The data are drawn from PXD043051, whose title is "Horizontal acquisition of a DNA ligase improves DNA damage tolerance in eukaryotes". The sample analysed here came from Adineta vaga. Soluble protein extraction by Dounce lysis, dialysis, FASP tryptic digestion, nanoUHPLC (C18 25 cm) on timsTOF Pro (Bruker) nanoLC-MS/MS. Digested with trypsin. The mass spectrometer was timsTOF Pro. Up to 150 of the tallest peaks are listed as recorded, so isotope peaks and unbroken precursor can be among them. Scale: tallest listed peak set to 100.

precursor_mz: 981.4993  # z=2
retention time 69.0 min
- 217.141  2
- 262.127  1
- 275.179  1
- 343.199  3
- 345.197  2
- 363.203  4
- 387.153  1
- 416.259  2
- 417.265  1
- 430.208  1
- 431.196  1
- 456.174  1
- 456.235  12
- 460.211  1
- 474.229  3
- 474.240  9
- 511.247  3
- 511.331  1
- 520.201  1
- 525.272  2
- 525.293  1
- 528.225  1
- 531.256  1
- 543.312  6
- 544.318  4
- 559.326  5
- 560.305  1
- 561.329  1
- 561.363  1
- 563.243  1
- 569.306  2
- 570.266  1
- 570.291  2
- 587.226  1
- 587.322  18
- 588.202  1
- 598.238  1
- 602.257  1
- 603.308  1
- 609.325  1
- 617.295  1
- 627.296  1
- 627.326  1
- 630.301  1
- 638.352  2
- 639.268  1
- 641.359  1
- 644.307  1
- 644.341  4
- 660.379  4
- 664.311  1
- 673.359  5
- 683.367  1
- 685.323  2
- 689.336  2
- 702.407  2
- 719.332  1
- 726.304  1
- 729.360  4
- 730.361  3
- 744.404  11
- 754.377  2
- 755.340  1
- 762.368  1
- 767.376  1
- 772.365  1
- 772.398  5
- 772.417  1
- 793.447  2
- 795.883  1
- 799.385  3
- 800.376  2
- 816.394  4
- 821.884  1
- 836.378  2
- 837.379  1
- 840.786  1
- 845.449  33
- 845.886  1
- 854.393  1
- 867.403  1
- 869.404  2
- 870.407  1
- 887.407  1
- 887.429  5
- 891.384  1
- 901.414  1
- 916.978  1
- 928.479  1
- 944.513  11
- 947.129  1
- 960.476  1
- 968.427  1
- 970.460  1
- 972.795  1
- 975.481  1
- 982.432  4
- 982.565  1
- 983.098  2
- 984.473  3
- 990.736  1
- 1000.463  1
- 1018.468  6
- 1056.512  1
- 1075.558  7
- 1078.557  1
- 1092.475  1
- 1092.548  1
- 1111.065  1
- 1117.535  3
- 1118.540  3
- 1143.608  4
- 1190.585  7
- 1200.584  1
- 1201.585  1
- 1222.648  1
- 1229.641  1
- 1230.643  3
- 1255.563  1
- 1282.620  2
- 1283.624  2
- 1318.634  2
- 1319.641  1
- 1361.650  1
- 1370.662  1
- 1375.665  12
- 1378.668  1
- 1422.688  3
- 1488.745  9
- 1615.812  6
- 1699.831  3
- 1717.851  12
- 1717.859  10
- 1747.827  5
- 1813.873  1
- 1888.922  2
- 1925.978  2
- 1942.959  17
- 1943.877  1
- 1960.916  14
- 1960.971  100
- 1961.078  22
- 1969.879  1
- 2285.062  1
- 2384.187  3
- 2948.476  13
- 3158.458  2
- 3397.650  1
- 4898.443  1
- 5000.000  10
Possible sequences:
  MLTQIGQDMVTAEQQIR (99%)
Elemental formula: C81H140N24O28S2
Matched intensity: 35%
Stretches of unproven order: M1-L2, T3-Q4, E13-Q14, Q15-R17
Peak identities: internal LTQ = 343.199, y3 = 416.259, b4-H2O = 456.235, b4 = 474.240, a5 = 559.326, b5-H2O = 569.306, b5-NH3 = 570.291, b5 = 587.322, b6-NH3 = 627.326, b6 = 644.341, y5 = 673.359, y6 = 744.404, b7-H2O = 754.377, b7 = 772.398, y7 = 845.449, b8-H2O = 869.404, b8-H2O isotope = 870.407, b8 = 887.429, y8 = 944.513, b9-H2O = 1000.463, b9 = 1018.468, y9 = 1075.558, b10 = 1117.535, b10 isotope = 1118.540, y10 = 1190.585, b11-H2O = 1200.584, b11-H2O isotope = 1201.585, y11 = 1318.634, y11 isotope = 1319.641, y12 = 1375.665, y13 = 1488.745, y15-H2O = 1699.831, y15 = 1717.851